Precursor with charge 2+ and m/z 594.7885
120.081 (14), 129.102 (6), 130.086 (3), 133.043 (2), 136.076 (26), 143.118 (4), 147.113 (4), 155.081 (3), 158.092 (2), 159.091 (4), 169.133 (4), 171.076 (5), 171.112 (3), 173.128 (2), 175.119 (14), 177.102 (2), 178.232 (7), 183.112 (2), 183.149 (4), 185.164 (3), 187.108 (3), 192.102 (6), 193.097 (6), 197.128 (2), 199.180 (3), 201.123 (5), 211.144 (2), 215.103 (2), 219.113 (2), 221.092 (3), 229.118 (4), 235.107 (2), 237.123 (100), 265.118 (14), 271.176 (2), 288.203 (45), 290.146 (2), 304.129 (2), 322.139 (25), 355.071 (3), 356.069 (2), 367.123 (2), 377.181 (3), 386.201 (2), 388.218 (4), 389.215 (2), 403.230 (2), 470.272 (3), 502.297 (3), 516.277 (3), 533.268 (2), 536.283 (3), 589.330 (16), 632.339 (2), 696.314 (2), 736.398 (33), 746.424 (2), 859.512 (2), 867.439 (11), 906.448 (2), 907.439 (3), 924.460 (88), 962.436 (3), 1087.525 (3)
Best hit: TYGMFSVDLR (99%)
Theoretical neutral mass: 1187.5645 Da
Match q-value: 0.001
From protein: Cartilage intermediate layer protein 2 (CILP2, Q8IUL8)
Protein positions: 639-648
Organism: Homo sapiens
Measured neutral mass: 1187.562 Da
Residues the ladder does not order: none
Assignments: 175.119 is y1 | 288.203 is y2 | 403.230 is y3 | 502.297 is y4 | 589.330 is y5 | 736.398 is y6 | 867.439 is y7 | 924.460 is y8 | 1087.525 is y9 | 265.118 is b2 | 322.139 is b3 | 158.092 is y1-17 | 271.176 is y2-17 | 386.201 is y3-17 | 906.448 is y8-18 | 907.439 is y8-17 | 304.129 is b3-18 | 237.123 is a2 | 187.108 is internal SV | 193.097 is internal YG-28 | 201.123 is internal DL-28 | 215.103 is internal VD | 221.092 is internal YG | 229.118 is internal DL | 235.107 is internal FS | 120.081 is F immonium | 136.076 is Y immonium

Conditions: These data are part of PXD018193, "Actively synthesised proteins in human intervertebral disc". The sample was obtained from Homo sapiens. The sample: material: annulus fibrosus; treatment: ex vivo explant culture with heavy arginine and lysine in hypoxia (1% oxygen); time: 7 days; medium: arginine- and lysine-free alpha-MEM with 10% dialysed FBS, Arg6 and Lys4. The digest was prepared with trypsin. Data were collected with HCD fragmentation on Orbitrap Fusion Lumos.